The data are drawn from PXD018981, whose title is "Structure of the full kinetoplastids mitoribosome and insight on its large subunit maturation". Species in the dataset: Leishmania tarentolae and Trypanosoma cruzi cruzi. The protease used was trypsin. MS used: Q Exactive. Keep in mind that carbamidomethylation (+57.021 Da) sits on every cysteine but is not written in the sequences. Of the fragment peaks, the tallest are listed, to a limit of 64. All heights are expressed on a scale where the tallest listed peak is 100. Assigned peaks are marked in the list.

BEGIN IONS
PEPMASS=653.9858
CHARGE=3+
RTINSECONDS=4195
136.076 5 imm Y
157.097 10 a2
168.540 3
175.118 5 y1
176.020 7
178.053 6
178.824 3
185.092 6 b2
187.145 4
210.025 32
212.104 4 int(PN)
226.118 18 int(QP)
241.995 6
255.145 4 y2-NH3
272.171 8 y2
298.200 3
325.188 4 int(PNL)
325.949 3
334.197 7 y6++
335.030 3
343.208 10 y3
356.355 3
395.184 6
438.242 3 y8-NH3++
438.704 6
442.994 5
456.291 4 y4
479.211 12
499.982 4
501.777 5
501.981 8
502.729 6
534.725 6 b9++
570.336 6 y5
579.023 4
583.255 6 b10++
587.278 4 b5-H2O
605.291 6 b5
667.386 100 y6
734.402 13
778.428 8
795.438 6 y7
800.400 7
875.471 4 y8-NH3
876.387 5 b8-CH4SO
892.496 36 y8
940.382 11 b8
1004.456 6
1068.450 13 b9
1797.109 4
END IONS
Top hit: SPYKEMGM[Oxidation]QPQPNLAPR
Assignment confidence: 50%
Alternative assignments: SPYKEM[Oxidation]GMQPQPNLAPR - 45%
Too few site-determining ions to place the modification firmly.
Observed mass: 1958.936 Da